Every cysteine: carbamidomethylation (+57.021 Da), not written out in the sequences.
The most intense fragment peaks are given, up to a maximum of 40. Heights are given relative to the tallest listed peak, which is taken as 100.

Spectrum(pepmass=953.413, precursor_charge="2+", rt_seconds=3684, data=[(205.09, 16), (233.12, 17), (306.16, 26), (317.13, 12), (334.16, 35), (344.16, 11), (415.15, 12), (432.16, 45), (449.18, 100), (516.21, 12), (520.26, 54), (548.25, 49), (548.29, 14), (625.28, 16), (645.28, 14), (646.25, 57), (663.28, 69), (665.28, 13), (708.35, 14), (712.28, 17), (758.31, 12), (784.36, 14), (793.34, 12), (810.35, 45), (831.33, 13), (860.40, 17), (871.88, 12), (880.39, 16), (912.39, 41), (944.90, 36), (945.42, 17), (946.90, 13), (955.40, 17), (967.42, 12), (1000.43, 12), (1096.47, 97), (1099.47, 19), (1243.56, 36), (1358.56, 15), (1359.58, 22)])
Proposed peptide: WFDVDFPSPGPHGGDFE
Match confidence: fairly high
Alternatives: none found
Explained intensity: 51% | Bond coverage: 7 of 16
Fragment matches: 334.16 b2+, 449.18 b3+, 520.26 a4+, 548.25 b4+, 663.28 b5+, 758.31 y7+, 810.35 b6+, 912.39 y9+, 944.90 p-NH3++, 1096.47 y11+, 1358.56 y13+

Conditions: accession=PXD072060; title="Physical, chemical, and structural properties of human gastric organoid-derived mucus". Organisms in this study: Homo sapiens and Sus scrofa domesticus. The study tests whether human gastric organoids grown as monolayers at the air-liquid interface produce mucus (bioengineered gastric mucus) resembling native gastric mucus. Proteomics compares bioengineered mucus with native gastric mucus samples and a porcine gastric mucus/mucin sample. Digestion of the proteins employed trypsin. Instrument for these spectra: Bruker Daltonics timsTOF series.